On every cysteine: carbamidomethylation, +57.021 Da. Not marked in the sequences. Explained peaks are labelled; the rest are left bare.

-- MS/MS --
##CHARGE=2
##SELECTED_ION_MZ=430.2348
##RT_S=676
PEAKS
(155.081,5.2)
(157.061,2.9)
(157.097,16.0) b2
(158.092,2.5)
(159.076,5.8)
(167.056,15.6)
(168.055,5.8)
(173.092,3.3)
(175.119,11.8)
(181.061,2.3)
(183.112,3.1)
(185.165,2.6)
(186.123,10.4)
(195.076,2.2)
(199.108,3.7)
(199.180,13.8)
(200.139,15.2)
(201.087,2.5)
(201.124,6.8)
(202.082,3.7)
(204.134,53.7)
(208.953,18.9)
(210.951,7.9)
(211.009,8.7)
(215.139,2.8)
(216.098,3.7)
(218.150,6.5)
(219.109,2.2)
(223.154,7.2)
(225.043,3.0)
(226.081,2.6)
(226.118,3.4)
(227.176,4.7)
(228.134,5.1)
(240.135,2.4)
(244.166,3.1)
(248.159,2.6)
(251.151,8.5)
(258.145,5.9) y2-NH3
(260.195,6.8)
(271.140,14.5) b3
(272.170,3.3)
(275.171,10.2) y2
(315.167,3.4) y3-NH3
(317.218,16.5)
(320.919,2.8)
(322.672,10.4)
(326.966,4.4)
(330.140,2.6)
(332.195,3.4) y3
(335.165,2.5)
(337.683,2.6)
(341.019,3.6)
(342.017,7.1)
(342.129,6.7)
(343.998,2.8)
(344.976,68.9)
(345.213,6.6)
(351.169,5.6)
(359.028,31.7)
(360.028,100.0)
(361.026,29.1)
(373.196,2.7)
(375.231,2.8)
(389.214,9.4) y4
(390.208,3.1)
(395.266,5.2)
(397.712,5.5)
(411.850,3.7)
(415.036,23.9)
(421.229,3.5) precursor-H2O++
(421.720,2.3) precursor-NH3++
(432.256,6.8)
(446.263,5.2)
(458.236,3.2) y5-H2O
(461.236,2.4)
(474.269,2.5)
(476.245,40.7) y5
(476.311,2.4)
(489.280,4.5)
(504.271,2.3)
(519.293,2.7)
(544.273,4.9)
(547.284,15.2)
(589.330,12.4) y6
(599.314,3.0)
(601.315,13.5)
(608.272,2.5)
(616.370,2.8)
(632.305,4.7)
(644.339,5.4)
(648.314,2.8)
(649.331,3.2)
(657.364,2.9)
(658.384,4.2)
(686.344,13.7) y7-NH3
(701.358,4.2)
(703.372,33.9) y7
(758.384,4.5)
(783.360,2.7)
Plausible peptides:
* GVNISGGQK (99%)
Theoretical neutral mass: 858.4559 Da
Precursor mass error: -1.0 ppm
Precursor neutral mass: 858.455 Da

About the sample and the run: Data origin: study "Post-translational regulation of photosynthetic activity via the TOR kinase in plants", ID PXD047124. The specimen is from Nicotiana benthamiana. Sample conditions: material: leaf; treatment: biotin labelling; time: 2 h; extract: streptavidin enrichment of biotinylated proteins. The peptides result from digestion with trypsin. The instrument was Q Exactive, and the fragmentation method was HCD.